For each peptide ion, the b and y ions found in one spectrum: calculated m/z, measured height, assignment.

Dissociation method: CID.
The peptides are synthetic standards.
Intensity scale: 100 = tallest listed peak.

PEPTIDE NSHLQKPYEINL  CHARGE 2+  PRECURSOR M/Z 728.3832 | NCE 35
246.145	7	y2
339.141	12	b3
359.229	5	y3
403.219	1	b7++
452.225	18	b4
488.271	17	y4
549.272	13	b9++
559.316	1	y9++
580.284	41	b5
605.814	47	b10++
627.846	100	y10++
651.335	1	y5
662.836	91	b11++
671.362	25	y11++
708.379	22	b6
748.388	26	y6
805.432	2	b7
876.483	24	y7
968.495	9	b8
1004.541	19	y8
1097.537	20	b9
1117.625	19	y9
1210.621	32	b10
1254.684	1	y10
1324.664	1	b11
1341.716	1	y11

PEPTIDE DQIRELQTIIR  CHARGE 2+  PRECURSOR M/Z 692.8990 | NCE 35
244.093	3	b2
288.203	2	y2
321.664	1	b5++
357.177	1	b3
372.242	1	y6++
378.206	1	b6++
401.287	2	y3
442.235	1	b7++
492.759	2	b8++
502.335	6	y4
513.278	4	b4
514.814	2	y8++
549.301	1	b9++
571.356	6	y9++
605.843	2	b10++
630.393	5	y5
635.385	100	y10++
642.321	4	b5
743.477	11	y6
755.405	3	b6
872.520	13	y7
883.463	5	b7
984.511	6	b8
1028.621	1	y8
1097.595	10	b9
1141.705	1	y9
1210.679	12	b10
1269.764	1	y10

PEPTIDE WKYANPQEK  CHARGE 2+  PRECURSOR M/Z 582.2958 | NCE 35
251.137	1	y4++
275.145	1	b4++
276.155	1	y2
308.158	1	y5++
315.182	12	b2
332.166	1	b5++
380.692	1	b6++
404.214	1	y3
425.209	1	y7++
478.245	10	b3
489.256	10	y8++
501.267	15	y4
509.243	1	b8++
549.282	6	b4
615.310	9	y5
663.325	4	b5
686.347	25	y6
760.378	1	b6
849.410	100	y7
888.436	2	b7
977.505	2	y8
1017.479	4	b8

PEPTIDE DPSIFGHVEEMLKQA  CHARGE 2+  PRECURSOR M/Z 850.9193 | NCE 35
300.119	1	b3
346.208	4	y3
413.203	2	b4
427.214	1	b8++
459.293	3	y4
474.247	1	y8++
556.256	1	b10++
560.271	3	b5
571.287	1	y10++
590.333	3	y5
617.293	2	b6
621.777	3	b11++
644.821	2	y11++
678.319	4	b12++
701.363	6	y12++
719.376	8	y6
742.366	4	b13++
744.879	7	y13++
754.352	7	b7
793.406	100	y14++
806.395	50	b14++
853.420	1	b8
947.487	4	y8
982.463	5	b9
1084.546	4	y9
1111.505	7	b10
1141.567	8	y10
1242.546	9	b11
1288.635	9	y11
1355.630	23	b12
1401.719	1	y12
1483.725	11	b13
1488.752	1	y13

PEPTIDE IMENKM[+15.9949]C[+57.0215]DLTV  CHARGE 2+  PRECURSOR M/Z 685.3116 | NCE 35
219.134	14	y2
245.132	7	b2
332.218	3	y3
374.174	7	b3
382.177	1	b6++
447.245	1	y4
462.193	1	b7++
488.217	6	b4
498.728	1	y8++
519.706	9	b8++
563.249	11	y9++
576.248	28	b9++
607.276	4	y5
616.312	6	b5
626.772	100	b10++
628.770	8	y10++
754.311	4	y6
763.348	6	b6
882.406	8	y7
923.378	7	b7
996.449	14	y8
1038.405	17	b8
1125.491	25	y9
1151.489	53	b9
1252.537	1	b10
1256.532	1	y10

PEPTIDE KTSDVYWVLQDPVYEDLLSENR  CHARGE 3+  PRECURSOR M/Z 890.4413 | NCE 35
289.162	10	y2
309.664	1	y5++
317.182	1	b3
366.206	1	y6++
418.204	16	y3
432.209	2	b4
440.714	2	b7++
488.241	10	y8++
490.248	1	b8++
505.237	95	y4
531.277	11	b5
546.790	1	b9++
569.772	3	y9++
610.819	5	b10++
618.321	41	y5
619.307	14	y10++
667.833	28	y11++
668.333	49	b11++
694.341	22	b6
716.859	11	b12++
725.346	17	y12++
731.405	12	y6
766.393	15	b13++
789.376	22	y13++
846.432	100	y7
847.925	24	b14++
880.420	18	b7
895.452	1	y15++
912.446	7	b15++
969.960	17	b16++
975.474	32	y8
979.488	66	b8
988.492	19	y16++
1026.502	39	b17++
1070.023	16	y17++
1083.044	80	b18++
1092.572	26	b9
1119.557	1	y18++
1126.560	23	b19++
1138.537	36	y9
1177.071	1	y19++
1191.081	14	b20++
1220.587	18	y20++
1220.631	18	b10
1237.606	4	y10
1248.102	8	b21++
1271.111	3	y21++
1334.659	31	y11
1335.658	50	b11
1432.711	2	b12
1449.686	17	y12
1531.779	5	b13
1577.744	2	y13
1690.828	1	y14
1694.842	1	b14
1823.885	1	b15
1938.912	1	b16

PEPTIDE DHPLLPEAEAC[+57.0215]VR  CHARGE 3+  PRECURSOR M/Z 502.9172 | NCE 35
175.119	20	y1
217.613	3	y3++
232.119	5	b4++
253.093	6	b2
253.131	6	y4++
274.187	38	y2
288.661	4	b5++
317.652	9	y5++
337.187	10	b6++
350.146	1	b3
353.171	33	y6++
401.708	28	b7++
434.218	74	y3
437.227	50	b8++
463.230	13	b4
466.219	92	y8++
505.255	1	y4
522.761	4	y9++
537.267	75	b10++
576.314	100	b5
579.303	3	y10++
617.282	41	b11++
627.829	11	y11++
634.298	40	y5
666.816	54	b12++
673.367	2	b6
696.359	2	y12++
705.335	34	y6
802.409	30	b7
834.377	4	y7
873.446	11	b8
931.430	2	y8
1002.489	4	b9
1044.514	1	y9
1073.526	1	b10
1233.557	1	b11

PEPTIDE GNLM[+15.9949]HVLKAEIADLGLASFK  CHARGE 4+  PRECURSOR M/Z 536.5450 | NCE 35
172.072	1	b2
191.110	1	y3++
226.629	1	y4++
283.171	4	y5++
285.129	1	b5++
285.156	1	b3
294.181	2	y2
311.682	5	y6++
327.516	1	b9+++
368.224	8	y7++
370.531	1	b10+++
381.213	11	y3
391.205	1	b7++
408.225	1	b11+++
425.737	6	y8++
431.904	5	b12+++
432.191	5	b4
452.250	36	y4
454.926	1	y13+++
455.252	1	b8++
461.256	2	y9++
470.247	23	b13+++
490.771	2	b9++
492.620	4	y14+++
517.798	3	y10++
525.643	2	y15+++
555.292	2	b10++
565.334	29	y5
569.250	1	b5
571.330	1	y16+++
588.322	20	b17+++
611.834	8	b11++
617.333	4	b18+++
617.838	4	y12++
620.341	6	y17+++
622.356	49	y6
647.353	5	b12++
666.356	1	b19+++
681.885	1	y13++
704.866	100	b13++
735.440	3	y7
738.427	1	y14++
761.408	14	b14++
781.403	21	b7
789.919	50	b15++
846.461	6	b16++
850.467	3	y8
856.491	1	y16++
881.980	1	b17++
909.497	1	b8
921.504	1	y9
925.496	1	b18++
980.535	1	b9
1109.577	1	b10
1222.661	1	b11
1234.668	1	y12